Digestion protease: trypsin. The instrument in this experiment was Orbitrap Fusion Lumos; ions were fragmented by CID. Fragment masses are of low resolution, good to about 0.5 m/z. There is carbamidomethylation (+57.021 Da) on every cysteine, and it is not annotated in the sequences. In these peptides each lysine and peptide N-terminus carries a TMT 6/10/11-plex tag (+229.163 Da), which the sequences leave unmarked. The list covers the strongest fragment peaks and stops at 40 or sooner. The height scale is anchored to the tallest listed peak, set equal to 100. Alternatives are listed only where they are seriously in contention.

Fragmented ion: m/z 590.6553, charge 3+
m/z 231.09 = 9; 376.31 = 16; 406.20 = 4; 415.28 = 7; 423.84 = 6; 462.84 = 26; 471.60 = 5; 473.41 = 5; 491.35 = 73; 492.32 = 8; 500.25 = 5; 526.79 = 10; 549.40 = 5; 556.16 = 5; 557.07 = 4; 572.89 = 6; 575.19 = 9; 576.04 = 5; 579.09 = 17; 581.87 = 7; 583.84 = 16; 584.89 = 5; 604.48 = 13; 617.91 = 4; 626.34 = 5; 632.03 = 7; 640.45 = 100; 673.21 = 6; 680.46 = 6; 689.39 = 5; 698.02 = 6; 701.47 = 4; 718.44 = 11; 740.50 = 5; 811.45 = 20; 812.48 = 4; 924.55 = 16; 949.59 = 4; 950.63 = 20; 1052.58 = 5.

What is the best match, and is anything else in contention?
1. SFSEMLQNLDK: 99%

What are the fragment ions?
m/z 376.31: y1
m/z 406.20: b5²⁺
m/z 423.84: y5²⁺
m/z 462.84: b6²⁺
m/z 473.41: y2-H2O
m/z 491.35: y2
m/z 492.32: y2 13C
m/z 526.79: b7²⁺
m/z 583.84: b8²⁺
m/z 604.48: y3
m/z 640.45: b9²⁺
m/z 680.46: b4
m/z 698.02: b10²⁺
m/z 701.47: y4-NH3
m/z 718.44: y4
m/z 811.45: b5
m/z 812.48: b5 13C
m/z 924.55: b6
m/z 1052.58: b7

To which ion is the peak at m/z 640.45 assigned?
The signal at m/z 640.45 is annotated b9²⁺: the first 9 residues (SFSEMLQNL), charge 2+.